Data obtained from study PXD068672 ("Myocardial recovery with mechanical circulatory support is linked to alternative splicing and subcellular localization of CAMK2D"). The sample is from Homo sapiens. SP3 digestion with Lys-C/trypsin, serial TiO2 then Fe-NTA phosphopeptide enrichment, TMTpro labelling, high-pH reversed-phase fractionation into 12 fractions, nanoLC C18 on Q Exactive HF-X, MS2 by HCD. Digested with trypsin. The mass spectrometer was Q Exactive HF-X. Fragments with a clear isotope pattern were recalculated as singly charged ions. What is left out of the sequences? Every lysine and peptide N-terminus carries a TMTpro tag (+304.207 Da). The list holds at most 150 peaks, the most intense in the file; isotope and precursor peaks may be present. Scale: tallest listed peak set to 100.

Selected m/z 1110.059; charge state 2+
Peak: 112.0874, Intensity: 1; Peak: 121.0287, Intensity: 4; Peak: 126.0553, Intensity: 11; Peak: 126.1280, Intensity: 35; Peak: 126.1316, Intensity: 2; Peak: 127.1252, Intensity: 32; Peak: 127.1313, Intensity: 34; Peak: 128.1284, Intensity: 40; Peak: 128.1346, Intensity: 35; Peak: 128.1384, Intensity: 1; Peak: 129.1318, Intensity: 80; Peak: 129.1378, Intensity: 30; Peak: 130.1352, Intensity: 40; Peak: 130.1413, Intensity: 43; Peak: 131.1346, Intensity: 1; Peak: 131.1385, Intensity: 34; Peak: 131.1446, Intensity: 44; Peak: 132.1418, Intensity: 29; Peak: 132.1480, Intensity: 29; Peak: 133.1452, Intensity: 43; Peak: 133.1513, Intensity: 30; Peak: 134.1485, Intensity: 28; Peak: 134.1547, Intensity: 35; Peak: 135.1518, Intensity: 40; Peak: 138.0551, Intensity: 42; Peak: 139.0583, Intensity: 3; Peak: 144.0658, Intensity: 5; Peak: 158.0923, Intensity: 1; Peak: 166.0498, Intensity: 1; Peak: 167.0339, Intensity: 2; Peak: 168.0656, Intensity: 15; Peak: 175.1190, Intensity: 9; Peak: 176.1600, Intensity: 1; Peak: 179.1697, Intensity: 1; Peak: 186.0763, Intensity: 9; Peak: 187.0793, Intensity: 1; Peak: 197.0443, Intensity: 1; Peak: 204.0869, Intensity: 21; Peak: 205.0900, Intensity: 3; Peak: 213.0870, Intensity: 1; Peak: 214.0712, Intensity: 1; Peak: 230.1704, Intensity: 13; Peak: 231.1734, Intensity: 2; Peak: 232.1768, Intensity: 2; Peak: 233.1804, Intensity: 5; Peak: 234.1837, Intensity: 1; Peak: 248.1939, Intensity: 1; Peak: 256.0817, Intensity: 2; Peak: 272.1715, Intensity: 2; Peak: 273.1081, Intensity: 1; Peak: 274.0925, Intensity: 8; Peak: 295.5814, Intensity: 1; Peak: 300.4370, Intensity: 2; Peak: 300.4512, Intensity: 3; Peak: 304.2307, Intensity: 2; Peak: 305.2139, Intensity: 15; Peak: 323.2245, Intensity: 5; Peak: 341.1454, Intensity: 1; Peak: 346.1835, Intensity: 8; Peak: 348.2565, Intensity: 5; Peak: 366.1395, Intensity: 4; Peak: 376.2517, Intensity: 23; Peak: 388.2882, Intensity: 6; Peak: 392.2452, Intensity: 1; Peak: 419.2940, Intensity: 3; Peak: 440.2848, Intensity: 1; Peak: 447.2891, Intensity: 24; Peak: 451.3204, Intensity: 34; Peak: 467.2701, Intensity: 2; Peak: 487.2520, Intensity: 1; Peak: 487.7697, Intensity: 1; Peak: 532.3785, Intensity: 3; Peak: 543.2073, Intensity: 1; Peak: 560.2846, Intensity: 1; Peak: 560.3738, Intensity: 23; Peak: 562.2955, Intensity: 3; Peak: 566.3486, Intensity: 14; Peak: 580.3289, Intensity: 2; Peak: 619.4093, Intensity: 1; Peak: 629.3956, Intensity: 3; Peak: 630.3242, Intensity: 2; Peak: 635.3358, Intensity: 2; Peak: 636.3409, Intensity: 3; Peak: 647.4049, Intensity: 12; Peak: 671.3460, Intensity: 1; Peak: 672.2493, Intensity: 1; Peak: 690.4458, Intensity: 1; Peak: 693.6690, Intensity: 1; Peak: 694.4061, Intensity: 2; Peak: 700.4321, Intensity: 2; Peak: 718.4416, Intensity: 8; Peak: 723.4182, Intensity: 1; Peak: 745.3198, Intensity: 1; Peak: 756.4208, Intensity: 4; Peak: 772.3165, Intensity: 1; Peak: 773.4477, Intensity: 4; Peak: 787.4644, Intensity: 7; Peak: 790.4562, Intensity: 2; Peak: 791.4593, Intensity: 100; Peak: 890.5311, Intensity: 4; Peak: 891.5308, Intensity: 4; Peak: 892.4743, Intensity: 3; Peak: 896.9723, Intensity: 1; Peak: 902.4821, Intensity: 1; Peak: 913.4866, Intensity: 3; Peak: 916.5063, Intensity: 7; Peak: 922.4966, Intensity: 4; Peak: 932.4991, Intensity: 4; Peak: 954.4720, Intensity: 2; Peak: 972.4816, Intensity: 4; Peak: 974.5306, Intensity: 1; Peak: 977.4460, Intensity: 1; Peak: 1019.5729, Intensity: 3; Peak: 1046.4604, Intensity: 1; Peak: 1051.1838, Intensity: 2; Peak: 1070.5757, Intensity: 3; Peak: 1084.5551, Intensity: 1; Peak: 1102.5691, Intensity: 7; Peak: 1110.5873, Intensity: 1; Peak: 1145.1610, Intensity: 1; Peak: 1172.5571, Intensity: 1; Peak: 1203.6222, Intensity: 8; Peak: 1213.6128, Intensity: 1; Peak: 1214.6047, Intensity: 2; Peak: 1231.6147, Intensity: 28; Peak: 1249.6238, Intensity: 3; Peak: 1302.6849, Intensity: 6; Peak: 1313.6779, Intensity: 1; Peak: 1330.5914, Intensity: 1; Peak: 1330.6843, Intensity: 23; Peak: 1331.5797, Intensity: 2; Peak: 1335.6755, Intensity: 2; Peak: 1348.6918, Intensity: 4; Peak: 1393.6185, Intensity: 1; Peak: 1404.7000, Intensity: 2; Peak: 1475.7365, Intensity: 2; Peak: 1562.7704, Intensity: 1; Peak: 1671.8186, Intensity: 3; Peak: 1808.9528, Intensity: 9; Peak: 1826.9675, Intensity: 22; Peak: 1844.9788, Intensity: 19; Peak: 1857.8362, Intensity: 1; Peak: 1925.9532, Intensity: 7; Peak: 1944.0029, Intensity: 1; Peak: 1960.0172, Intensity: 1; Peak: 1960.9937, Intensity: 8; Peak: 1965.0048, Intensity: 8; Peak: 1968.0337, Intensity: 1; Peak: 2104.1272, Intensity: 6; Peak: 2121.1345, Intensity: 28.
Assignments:
451.3204 → y1
566.3486 → y2
694.4061 → y3
791.4593 → y4
890.5311 → y5
1019.5729 → y6
376.2517 → b1
447.2891 → b2
560.3738 → b3
647.4049 → b4
718.4416 → b5
773.4477 → y4-H2O
629.3956 → b4-H2O
700.4321 → b5-H2O
787.4644 → b6-H3PO4
916.5063 → b7-H3PO4
1102.5691 → b9-H3PO4
1231.6147 → b10-H3PO4
1330.6843 → b11-H3PO4
348.2565 → a1
419.2940 → a2
532.3785 → a3
619.4093 → a4
690.4458 → a5
341.1454 → int. PQD
305.2139 → cleaved tag
126.1280 → tag reporter
126.1316 → tag reporter
127.1252 → tag reporter
127.1313 → tag reporter
128.1284 → tag reporter
128.1346 → tag reporter
128.1384 → tag reporter
129.1318 → tag reporter
129.1378 → tag reporter
130.1352 → tag reporter
130.1413 → tag reporter
131.1346 → tag reporter
131.1385 → tag reporter
131.1446 → tag reporter
132.1418 → tag reporter
132.1480 → tag reporter
133.1452 → tag reporter
133.1513 → tag reporter
134.1485 → tag reporter
134.1547 → tag reporter
135.1518 → tag reporter
891.5308 → y5 isotope
Best candidate: AALSAS[Phospho]EGEEVPQDK (99%)
PTMs: phosphorylation on S6; Elemental formula: C79[13C]14H154N19[15N]4O36P; Source protein: Apoptosis-inducing factor 1, mitochondrial (AIFM1, O95831); Location: 113-127; Residues the ladder does not order: S6-E9